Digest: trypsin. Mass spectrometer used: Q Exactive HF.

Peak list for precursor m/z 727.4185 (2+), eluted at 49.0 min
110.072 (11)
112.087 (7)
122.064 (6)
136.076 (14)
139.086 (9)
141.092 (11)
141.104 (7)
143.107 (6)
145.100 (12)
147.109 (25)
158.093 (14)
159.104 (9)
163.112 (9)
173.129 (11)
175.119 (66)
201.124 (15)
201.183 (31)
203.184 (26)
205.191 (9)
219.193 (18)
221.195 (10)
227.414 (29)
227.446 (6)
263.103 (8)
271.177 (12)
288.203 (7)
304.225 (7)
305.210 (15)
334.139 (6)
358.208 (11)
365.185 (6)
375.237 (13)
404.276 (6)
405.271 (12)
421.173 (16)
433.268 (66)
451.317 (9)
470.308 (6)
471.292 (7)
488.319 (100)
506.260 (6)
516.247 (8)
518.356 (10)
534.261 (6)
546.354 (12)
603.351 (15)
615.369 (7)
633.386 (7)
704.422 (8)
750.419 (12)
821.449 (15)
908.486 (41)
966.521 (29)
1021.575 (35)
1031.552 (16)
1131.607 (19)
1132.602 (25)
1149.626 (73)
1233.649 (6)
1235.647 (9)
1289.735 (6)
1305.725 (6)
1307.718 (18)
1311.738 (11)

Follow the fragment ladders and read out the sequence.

Charge 2+ and m/z 727.4185 put the neutral mass of the precursor at 1452.822 Da.

Reading from the C-terminal end, the y series starts at water plus a proton (19.018):
y1 175.119: +156.101 = R
y2 288.203: +113.084 = L/I
y3 375.237: +87.034 = S
y4 488.319: +113.082 = L/I
y5 603.351: +115.032 = D
y6 750.419: +147.068 = F
y7 821.449: +71.030 = A
y8 908.486: +87.037 = S
y9 1021.575: +113.089 = L/I
From: last y ion; to: whole peptide (MH+); difference: 432.25 = Q with the terminal +304.21

b series read N-terminus first; origin at a proton (1.007):
b1 433.268: +432.261 = Q with the terminal +304.21
b2 546.354: +113.086 = L/I
b3 633.386: +87.032 = S
b4 704.422: +71.036 = A
b6 966.521: +262.099 = a gap consistent with D + F, or M + M

Match = (itraq8)-QLSAFDISLR, mass (calc.) = 1452.824 Da. The steps do not tell L from I, so the letters chosen there are not shown by the ladders.

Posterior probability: 0.99
Interpreted peaks: imm R-NH3 112.087, y1-NH3 158.093, int. LS-CO 173.129, y1 175.119, int. LS 201.124, int. FD 263.103, y2-NH3 271.177, y2 288.203, intact tag 305.210, int. AFD 334.139, y3-NH3 358.208, y3 375.237, a1 405.271, int. SAFD 421.173, b1 433.268, y4-H2O 470.308, y4-NH3 471.292, y4 488.319, a2 518.356, b2 546.354, y5 603.351, b3-H2O 615.369, b3 633.386, b4 704.422, y6 750.419, y7 821.449, y8 908.486, b6 966.521, y9 1021.575, b8-NH3 1149.626